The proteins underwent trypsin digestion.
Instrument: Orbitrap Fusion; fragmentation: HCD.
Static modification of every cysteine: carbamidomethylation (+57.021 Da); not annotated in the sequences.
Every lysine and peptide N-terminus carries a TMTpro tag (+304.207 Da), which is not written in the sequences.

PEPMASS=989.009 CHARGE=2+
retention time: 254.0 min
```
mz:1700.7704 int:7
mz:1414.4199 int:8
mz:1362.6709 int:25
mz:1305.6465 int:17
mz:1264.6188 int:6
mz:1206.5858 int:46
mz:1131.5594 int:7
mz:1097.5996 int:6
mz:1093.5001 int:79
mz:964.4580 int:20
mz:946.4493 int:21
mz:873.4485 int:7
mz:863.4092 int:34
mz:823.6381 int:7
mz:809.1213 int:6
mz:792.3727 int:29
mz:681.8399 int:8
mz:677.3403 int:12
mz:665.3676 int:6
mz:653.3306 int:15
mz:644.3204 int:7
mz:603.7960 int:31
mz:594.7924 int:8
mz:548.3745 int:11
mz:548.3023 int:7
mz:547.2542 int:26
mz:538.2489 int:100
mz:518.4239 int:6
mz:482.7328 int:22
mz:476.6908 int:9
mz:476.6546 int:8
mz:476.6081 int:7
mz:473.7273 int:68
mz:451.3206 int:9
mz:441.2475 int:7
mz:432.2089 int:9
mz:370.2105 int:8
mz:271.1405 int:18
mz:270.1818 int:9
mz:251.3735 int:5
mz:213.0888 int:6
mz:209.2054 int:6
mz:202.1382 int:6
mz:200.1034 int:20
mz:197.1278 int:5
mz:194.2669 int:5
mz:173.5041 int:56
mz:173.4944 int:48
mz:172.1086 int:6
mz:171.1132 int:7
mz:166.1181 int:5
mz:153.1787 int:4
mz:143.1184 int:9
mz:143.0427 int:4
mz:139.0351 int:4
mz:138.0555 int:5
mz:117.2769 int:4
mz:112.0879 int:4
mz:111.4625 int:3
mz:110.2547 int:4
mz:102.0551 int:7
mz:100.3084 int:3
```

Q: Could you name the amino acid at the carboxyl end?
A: Asparagine (N).

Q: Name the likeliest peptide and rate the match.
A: NEEDATELVGLAQAVN - secure, 99%

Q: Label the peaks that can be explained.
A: 102.0551 immonium E; 270.1818 int(LVG); 271.1405 int(AQA); 370.2105 int(GLAQ); 548.3023 b2; 677.3403 b3; 792.3727 b4; 863.4092 b5; 946.4493 b6-H2O; 964.4580 b6; 1093.5001 b7; 1206.5858 b8; 1305.6465 b9; 1362.6709 b10